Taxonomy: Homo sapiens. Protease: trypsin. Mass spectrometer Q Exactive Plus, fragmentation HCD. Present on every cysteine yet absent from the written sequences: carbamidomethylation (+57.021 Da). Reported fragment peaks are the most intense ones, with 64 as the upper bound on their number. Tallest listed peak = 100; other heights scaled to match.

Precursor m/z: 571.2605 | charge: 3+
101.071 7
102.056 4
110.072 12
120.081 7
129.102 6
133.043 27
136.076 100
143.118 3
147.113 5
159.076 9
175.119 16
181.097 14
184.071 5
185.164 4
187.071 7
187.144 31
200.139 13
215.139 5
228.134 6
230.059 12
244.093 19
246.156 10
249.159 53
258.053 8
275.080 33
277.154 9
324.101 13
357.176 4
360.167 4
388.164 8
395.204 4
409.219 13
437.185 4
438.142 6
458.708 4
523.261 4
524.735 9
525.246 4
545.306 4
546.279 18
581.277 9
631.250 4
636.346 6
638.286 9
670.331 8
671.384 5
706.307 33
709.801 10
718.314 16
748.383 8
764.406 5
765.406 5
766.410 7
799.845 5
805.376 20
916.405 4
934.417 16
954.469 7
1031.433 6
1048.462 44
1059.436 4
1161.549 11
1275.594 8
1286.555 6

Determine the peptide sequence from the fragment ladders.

The precursor at m/z 571.2605, charge 3+, has a neutral mass of 1710.760 Da.

Here is the y series, read from the C-terminus and starting from water plus a proton (19.018):
y1 175.119: +156.101 = R
y2 246.156: +71.037 = A
y3 409.219: +163.063 = Y
y4 546.279: +137.060 = H
y5 706.307: +160.028 = C(+57.02)
y6 805.376: +99.069 = V
y7 934.417: +129.041 = E
y8 1048.462: +114.045 = N
y9 1161.549: +113.087 = L/I
y10 1275.594: +114.045 = N
What is left from the last y ion to MH+: 436.17 = a gap of unknown composition

b series, read from the N-terminus, starting from a proton (1.007):
b2 277.154: +276.147 = a gap consistent with L/I + Y
b3 437.185: +160.031 = C(+57.02)

Sequence with mass gaps: [276.147 Da]CNLNEVCHYAR. Each L may be isoleucine.

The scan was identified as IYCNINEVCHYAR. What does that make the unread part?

276.147: IY, 276.147 by calculation
Calculated mass 1710.761 Da; observed 1710.760 Da.

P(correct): 0.99
Peaks accounted for: 175.119 (y1), 246.156 (y2), 409.219 (y3), 546.279 (y4), 706.307 (y5), 805.376 (y6), 934.417 (y7), 1048.462 (y8), 524.735 (y8++), 1161.549 (y9), 581.277 (y9++), 1275.594 (y10), 718.314 (y11++), 799.845 (y12++), 277.154 (b2), 437.185 (b3), 916.405 (y7-H2O), 458.708 (y7-H2O++), 1031.433 (y8-NH3), 709.801 (y11-NH3++), 249.159 (a2), 200.139 (int. NI-CO), 228.134 (int. NI), 244.093 (int. NE), 275.080 (int. CN), 324.101 (int. YC), 357.176 (int. INE), 388.164 (int. CNI), 438.142 (int. YCN), 102.056 (immonium E), 110.072 (immonium H), 133.043 (immonium C(cam)), 136.076 (immonium Y)